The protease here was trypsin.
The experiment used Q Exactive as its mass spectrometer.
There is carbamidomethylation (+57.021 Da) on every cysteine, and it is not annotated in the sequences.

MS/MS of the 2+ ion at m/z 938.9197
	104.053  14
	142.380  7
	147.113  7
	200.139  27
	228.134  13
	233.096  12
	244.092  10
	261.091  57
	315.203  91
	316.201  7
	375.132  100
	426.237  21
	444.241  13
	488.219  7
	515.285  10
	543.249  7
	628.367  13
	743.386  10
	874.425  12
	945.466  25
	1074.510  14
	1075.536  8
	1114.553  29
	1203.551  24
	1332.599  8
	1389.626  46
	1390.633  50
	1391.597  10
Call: MENLGEEEAMDLAEPAK - almost certain
PTMs: none | Formula: C77H125N19O31S2 | Calculated mass: 1875.8230 Da | Error: +1.0 ppm | Share of listed intensity explained: 90% | Observed mass: 1875.825 Da | Order not fixed by the main ion series: M1-E2, P15-A16
Matched peaks: Imm-M = 104.053, y1 = 147.113, y2-H2O = 200.139, internal NL = 228.134, a2 = 233.096, internal EN = 244.092, b2 = 261.091, y3 = 315.203, b3 = 375.132, y4-H2O = 426.237, y4 = 444.241, b4 = 488.219, y5 = 515.285, y6 = 628.367, y7 = 743.386, y8 = 874.425, y9 = 945.466, y10 = 1074.510, y11 = 1203.551, y12 = 1332.599, y13 = 1389.626, y13 13C = 1390.633